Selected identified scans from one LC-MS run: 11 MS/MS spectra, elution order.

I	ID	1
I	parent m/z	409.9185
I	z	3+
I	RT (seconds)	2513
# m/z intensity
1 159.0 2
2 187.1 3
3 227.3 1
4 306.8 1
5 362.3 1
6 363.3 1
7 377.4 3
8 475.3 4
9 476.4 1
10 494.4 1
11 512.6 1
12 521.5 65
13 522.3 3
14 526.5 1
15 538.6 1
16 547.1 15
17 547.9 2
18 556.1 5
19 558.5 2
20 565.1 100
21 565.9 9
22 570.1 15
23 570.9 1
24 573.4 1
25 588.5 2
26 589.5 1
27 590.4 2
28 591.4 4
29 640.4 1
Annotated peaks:
  475.3 y_4
  521.5 y_9^2+
  565.1 y_10^2+ +S
  187.1 b_2 +VS
  377.4 b_7^2+
  556.1 y_10-H2O^2+
  476.4 y_4 isotope
ID: VSSRPILLNTK - 99%
Elemental formula: C54H98N16O16
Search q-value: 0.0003
Species: Mesomycoplasma hyopneumoniae

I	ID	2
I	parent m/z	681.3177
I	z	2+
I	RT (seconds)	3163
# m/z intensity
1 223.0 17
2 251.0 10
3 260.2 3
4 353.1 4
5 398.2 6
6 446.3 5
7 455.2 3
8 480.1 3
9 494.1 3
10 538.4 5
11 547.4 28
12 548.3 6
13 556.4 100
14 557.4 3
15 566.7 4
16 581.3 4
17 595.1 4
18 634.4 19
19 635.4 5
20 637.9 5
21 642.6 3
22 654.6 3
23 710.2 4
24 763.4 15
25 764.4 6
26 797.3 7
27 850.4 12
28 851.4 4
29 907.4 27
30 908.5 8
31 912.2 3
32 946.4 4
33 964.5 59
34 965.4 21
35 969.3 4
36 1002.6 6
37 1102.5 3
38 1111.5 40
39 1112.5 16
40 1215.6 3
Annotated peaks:
  260.2 y_2 +LK
  446.3 y_4 +GE
  547.4 y_5 +T
  634.4 y_6 +S
  763.4 y_7 +E
  850.4 y_8 +S
  907.4 y_9 +G
  964.5 y_10 +G
  1111.5 y_11 +F
  556.4 y_11^2+
  637.9 y_12^2+ +Y
  251.0 b_2 +SY
  398.2 b_3 +F
  455.2 b_4 +G
  1102.5 b_11
  1215.6 b_12 +L
  946.4 y_10-H2O
  494.1 b_5-H2O
  581.3 b_6-H2O
  710.2 b_7-H2O
  797.3 b_8-H2O
  223.0 a_2
  548.3 y_5 isotope
  635.4 y_6 isotope
  764.4 y_7 isotope
  851.4 y_8 isotope
  908.5 y_9 isotope
  965.4 y_10 isotope
  1112.5 y_11 isotope
ID: SYFGGSESTGELK - 99%
Elemental formula: C59H88N14O23
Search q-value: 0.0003
Species: Mesomycoplasma hyopneumoniae

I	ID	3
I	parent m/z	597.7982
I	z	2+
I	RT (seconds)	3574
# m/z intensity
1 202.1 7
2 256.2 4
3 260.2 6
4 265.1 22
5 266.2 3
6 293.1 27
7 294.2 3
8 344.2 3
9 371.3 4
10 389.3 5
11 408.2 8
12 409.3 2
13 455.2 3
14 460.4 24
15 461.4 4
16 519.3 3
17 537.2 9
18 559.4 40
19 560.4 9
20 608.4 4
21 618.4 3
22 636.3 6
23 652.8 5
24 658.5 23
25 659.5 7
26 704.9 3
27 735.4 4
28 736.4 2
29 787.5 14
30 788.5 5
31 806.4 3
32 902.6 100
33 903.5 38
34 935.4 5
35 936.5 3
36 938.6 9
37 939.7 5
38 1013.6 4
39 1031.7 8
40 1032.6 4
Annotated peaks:
  260.2 y_2 +LK
  389.3 y_3 +E
  460.4 y_4 +A
  559.4 y_5 +V
  658.5 y_6 +V
  787.5 y_7 +E
  902.6 y_8 +D
  1031.7 y_9 +E
  293.1 b_2 +YE
  408.2 b_3 +D
  537.2 b_4 +E
  636.3 b_5 +V
  735.4 b_6 +V
  806.4 b_7 +A
  935.4 b_8 +E
  371.3 y_3-H2O
  1013.6 y_9-H2O
  519.3 b_4-H2O
  618.4 b_5-H2O
  265.1 a_2
  608.4 a_5
  409.3 b_3 isotope
  461.4 y_4 isotope
  560.4 y_5 isotope
  659.5 y_6 isotope
  736.4 b_6 isotope
  903.5 y_8 isotope
  936.5 b_8 isotope
  1032.6 y_9 isotope
ID: YEDEVVAELK - 99%
Elemental formula: C53H83N11O20
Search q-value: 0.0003
Species: Mesomycoplasma hyopneumoniae

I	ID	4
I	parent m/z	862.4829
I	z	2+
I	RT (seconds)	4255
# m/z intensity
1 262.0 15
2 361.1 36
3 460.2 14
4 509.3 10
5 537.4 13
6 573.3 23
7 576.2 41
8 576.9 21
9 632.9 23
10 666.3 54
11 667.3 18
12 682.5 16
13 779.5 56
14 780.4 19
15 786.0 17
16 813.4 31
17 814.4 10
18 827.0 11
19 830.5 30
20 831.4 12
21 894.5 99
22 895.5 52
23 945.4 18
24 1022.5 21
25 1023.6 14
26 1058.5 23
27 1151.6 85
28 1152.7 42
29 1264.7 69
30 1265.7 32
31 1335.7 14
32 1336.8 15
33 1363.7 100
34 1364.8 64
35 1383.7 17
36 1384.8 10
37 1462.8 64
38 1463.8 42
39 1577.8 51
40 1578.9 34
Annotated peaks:
  262.0 y_2 +DK
  361.1 y_3 +V
  460.2 y_4 +V
  573.3 y_5 +L
  830.5 y_7 +QE
  945.4 y_8 +D
  1058.5 y_9 +I
  1383.7 y_12 +PVE
  827.0 y_14^2+ +RI
  537.4 b_5
  666.3 b_6 +E
  779.5 b_7 +I
  894.5 b_8 +D
  1022.5 b_9 +Q
  1151.6 b_10 +E
  576.2 b_10^2+
  1264.7 b_11 +L
  632.9 b_11^2+
  1363.7 b_12 +V
  682.5 b_12^2+
  1462.8 b_13 +V
  1577.8 b_14 +D
  813.4 y_7-NH3
  509.3 a_5
  1335.7 a_12
  667.3 b_6 isotope
  780.4 b_7 isotope
  814.4 y_7-NH3 isotope
  831.4 y_7 isotope
  895.5 b_8 isotope
  1023.6 b_9 isotope
  1152.7 b_10 isotope
  1265.7 b_11 isotope
  1364.8 b_12 isotope
  1384.8 y_12 isotope
  1463.8 b_13 isotope
  1578.9 b_14 isotope
ID: ARIPVEIDQELVVDK - 99%
Elemental formula: C76H130N20O25
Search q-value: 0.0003
Species: Mesomycoplasma hyopneumoniae

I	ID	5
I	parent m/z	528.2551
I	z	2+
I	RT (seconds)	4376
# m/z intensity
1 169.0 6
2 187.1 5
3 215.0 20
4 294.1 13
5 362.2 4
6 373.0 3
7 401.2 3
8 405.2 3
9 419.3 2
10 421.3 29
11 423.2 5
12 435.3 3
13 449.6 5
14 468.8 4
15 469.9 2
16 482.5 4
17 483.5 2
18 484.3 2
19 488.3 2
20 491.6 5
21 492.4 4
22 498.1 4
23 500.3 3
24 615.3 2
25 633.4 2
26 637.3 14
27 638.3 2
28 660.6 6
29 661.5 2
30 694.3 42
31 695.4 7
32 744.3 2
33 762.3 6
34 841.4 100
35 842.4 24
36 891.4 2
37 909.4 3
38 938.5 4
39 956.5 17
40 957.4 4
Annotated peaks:
  294.1 y_2 +FK
  423.2 y_3 +E
  637.3 y_5 +DV
  694.3 y_6 +G
  841.4 y_7 +F
  421.3 y_7^2+
  956.5 y_8 +D
  215.0 b_2 +VD
  362.2 b_3 +F
  419.3 b_4 +G
  633.4 b_6 +DV
  762.3 b_7 +E
  909.4 b_8 +F
  405.2 y_3-H2O
  938.5 y_8-H2O
  401.2 b_4-H2O
  615.3 b_6-H2O
  744.3 b_7-H2O
  891.4 b_8-H2O
  187.1 a_2
  638.3 y_5 isotope
  695.4 y_6 isotope
  842.4 y_7 isotope
  957.4 y_8 isotope
ID: VDFGDVEFK - 99%
Elemental formula: C49H70N10O16
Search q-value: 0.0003
Species: Mesomycoplasma hyopneumoniae

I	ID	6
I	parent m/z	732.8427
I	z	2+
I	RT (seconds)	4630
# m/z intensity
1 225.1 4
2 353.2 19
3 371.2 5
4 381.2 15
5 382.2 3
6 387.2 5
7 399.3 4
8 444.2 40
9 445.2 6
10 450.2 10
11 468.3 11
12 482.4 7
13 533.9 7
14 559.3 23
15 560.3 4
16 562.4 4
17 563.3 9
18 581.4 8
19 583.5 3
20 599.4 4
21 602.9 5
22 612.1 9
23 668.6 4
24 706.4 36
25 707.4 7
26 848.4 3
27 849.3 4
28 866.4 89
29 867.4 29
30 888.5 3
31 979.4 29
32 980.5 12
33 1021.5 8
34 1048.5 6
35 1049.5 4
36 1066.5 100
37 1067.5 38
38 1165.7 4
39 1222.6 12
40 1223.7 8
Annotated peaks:
  387.2 y_3 +PDR
  444.2 y_4 +G
  559.3 y_5 +D
  706.4 y_6 +F
  866.4 y_7 +C[Carbamidomethyl]
  979.4 y_8 +L
  1066.5 y_9 +S
  533.9 y_9^2+
  1165.7 y_10 +V
  583.5 y_10^2+
  1222.6 y_11 +G
  612.1 y_11^2+
  668.6 y_12^2+ +L
  399.3 b_4
  599.4 b_6 +SL
  1021.5 b_9 +C[Carbamidomethyl]FD
  848.4 y_7-H2O
  849.3 y_7-NH3
  1048.5 y_9-H2O
  602.9 y_11-H2O^2+
  225.1 b_2-H2O
  381.2 b_4-H2O
  468.3 b_5-H2O
  581.4 b_6-H2O
  888.5 b_8-H2O
  371.2 a_4
  382.2 b_4-H2O isotope
  445.2 y_4 isotope
  560.3 y_5 isotope
  707.4 y_6 isotope
  867.4 y_7 isotope
  980.5 y_8 isotope
  1067.5 y_9 isotope
  1223.7 y_11 isotope
ID: ELGVSLC[Carbamidomethyl]FDGPDR - 99%
Elemental formula: C62H97N17O22S
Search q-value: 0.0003
Species: Mesomycoplasma hyopneumoniae

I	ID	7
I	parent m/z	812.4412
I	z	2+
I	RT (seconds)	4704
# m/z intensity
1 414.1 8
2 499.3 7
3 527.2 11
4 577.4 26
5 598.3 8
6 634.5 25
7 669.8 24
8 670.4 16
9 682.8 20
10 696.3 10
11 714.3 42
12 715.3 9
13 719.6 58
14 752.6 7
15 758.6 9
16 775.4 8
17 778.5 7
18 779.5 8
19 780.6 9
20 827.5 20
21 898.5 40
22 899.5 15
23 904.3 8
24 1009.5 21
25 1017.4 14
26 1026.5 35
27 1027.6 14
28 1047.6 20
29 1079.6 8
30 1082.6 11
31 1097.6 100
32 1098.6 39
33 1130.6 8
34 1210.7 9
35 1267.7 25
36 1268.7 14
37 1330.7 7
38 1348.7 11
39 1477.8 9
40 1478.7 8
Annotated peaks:
  577.4 y_5
  714.3 y_6 +H
  827.5 y_7 +L
  898.5 y_8 +A
  1026.5 y_9 +Q
  1097.6 y_10 +A
  1210.7 y_11 +I
  1267.7 y_12 +G
  634.5 y_12^2+
  669.8 y_13^2+ +A
  719.6 y_14^2+ +V
  414.1 b_5
  527.2 b_6 +I
  598.3 b_7 +A
  1047.6 b_11
  1348.7 b_14 +STI
  1477.8 b_15 +E
  696.3 y_6-H2O
  1009.5 y_9-NH3
  1079.6 y_10-H2O
  779.5 b_9-H2O
  1330.7 b_14-H2O
  499.3 a_6
  715.3 y_6 isotope
  899.5 y_8 isotope
  1027.6 y_9 isotope
  1098.6 y_10 isotope
  1268.7 y_12 isotope
  1478.7 b_15 isotope
ID: ADVAGIAQALHSTIEK - 99%
Elemental formula: C70H118N20O24
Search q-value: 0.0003
Species: Mesomycoplasma hyopneumoniae

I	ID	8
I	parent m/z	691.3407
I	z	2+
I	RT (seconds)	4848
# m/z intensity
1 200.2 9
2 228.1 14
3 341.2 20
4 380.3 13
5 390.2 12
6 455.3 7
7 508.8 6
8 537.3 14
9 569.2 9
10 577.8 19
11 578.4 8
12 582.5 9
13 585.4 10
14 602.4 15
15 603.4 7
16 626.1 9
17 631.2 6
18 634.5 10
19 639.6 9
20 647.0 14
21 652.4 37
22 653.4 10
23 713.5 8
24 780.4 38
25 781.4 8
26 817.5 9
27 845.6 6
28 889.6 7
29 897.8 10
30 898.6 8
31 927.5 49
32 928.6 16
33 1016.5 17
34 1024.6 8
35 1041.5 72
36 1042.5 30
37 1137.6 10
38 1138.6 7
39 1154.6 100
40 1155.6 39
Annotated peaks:
  390.2 y_3 +NEK
  537.3 y_4 +F
  652.4 y_5 +D
  780.4 y_6 +Q
  927.5 y_7 +F
  1041.5 y_8 +N
  1154.6 y_9 +L
  577.8 y_9^2+
  634.5 y_10^2+ +I
  228.1 b_2 +NI
  341.2 b_3 +L
  455.3 b_4 +N
  602.4 b_5 +F
  845.6 b_7 +QD
  1024.6 y_8-NH3
  1137.6 y_9-NH3
  585.4 b_5-NH3
  713.5 b_6-NH3
  200.2 a_2
  603.4 b_5 isotope
  653.4 y_5 isotope
  781.4 y_6 isotope
  928.6 y_7 isotope
  1042.5 y_8 isotope
  1138.6 y_9-NH3 isotope
  1155.6 y_9 isotope
ID: NILNFQDFNEK - 99%
Elemental formula: C62H92N16O20
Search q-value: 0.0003
Species: Mesomycoplasma hyopneumoniae

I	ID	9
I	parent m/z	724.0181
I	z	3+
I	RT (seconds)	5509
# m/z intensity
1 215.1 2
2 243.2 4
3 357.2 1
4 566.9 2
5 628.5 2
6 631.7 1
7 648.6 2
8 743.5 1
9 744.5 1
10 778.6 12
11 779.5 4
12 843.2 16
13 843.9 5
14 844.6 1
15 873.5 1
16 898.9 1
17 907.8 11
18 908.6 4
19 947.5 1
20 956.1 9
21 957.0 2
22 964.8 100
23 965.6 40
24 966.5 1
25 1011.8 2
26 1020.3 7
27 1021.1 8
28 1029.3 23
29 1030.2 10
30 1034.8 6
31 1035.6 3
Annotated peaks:
  628.5 y_5
  648.6 y_10^2+
  778.6 y_12^2+ +IF
  843.2 y_13^2+ +E
  907.8 y_14^2+ +E
  964.8 y_15^2+ +N
  1029.3 y_16^2+ +E
  243.2 b_2 +IE
  357.2 b_3 +N
ID: IENEEIFYFLEDNNRPK - 99%
Elemental formula: C98H144N24O32
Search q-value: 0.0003
Species: Mesomycoplasma hyopneumoniae

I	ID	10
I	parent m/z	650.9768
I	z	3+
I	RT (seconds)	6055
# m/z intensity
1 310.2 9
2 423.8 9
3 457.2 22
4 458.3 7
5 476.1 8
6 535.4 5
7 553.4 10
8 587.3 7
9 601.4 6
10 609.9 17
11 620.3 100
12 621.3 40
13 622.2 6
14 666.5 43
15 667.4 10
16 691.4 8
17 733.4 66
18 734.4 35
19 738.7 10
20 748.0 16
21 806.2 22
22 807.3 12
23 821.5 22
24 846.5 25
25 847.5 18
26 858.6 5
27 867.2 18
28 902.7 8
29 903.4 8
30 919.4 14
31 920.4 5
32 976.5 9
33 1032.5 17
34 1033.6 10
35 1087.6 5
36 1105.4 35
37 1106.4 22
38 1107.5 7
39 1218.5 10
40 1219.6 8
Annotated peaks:
  310.2 y_2 +YK
  457.2 y_3 +F
  620.3 y_4 +Y
  733.4 y_5 +L
  846.5 y_6 +L
  423.8 y_6^2+
  1032.5 y_8 +GE
  867.2 y_14^2+
  476.1 b_4
  691.4 b_6 +SQ
  806.2 b_7 +D
  919.4 b_8 +L
  976.5 b_9 +G
  1105.4 b_10 +E
  553.4 b_10^2+
  1218.5 b_11 +L
  609.9 b_11^2+
  666.5 b_12^2+ +L
  748.0 b_13^2+ +Y
  821.5 b_14^2+ +F
  902.7 b_15^2+ +Y
  1087.6 b_10-H2O
  738.7 y_12^2+ or b_13-H2O^2+
  621.3 y_4 isotope
  734.4 y_5 isotope
  807.3 b_7 isotope
  920.4 b_8 isotope
  1033.6 y_8 isotope
  1106.4 b_10 isotope
  1219.6 b_11 isotope
ID: SMQESQDLGELLYFYK - 99%
Elemental formula: C88H131N19O29S
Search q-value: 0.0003
Species: Mesomycoplasma hyopneumoniae

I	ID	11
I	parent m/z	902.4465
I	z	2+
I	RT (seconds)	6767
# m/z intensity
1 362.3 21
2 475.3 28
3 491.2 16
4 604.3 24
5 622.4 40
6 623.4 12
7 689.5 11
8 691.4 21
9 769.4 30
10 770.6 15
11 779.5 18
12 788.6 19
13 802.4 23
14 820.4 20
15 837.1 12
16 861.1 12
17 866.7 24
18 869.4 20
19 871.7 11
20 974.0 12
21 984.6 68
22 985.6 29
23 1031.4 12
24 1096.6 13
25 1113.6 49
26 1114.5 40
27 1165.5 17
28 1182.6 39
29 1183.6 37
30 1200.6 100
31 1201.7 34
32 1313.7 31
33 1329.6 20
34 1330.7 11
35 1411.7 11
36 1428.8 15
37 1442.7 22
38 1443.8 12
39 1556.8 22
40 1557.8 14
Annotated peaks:
  362.3 y_3 +NTK
  475.3 y_4 +L
  622.4 y_5 +F
  769.4 y_6 +F
  984.6 y_8 +TN
  1113.6 y_9 +E
  1200.6 y_10 +S
  1313.7 y_11 +L
  1428.8 y_12 +D
  788.6 y_13^2+ +F
  491.2 b_4
  604.3 b_5 +L
  691.4 b_6 +S
  820.4 b_7 +E
  1182.6 b_10 +TNF
  1329.6 b_11 +F
  1442.7 b_12 +L
  1556.8 b_13 +N
  1096.6 y_9-NH3
  1411.7 y_12-NH3
  779.5 y_13-H2O^2+
  802.4 b_7-H2O
  1165.5 b_10-NH3
  623.4 y_5 isotope
  770.6 y_6 isotope
  985.6 y_8 isotope
  1114.5 y_9 isotope
  1183.6 b_10 isotope
  1201.7 y_10 isotope
  1330.7 b_11 isotope
  1443.8 b_12 isotope
ID: DLFDLSETNFFLNTK - 99%
Elemental formula: C83H122N18O27
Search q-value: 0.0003

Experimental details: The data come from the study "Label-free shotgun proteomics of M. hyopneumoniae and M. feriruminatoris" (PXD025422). Organisms in this study: Mesomycoplasma hyopneumoniae 232 and Mycoplasma feriruminatoris. Sample details: strain: 232; material: cells; medium: Hayflick medium without glucose with 0.5% sodium pyruvate; time: 48 h growth. Protein digestion was performed with trypsin. Instrument: LTQ Orbitrap Velos; fragmentation: CID. Expect fragment mass errors of up to 0.5 m/z.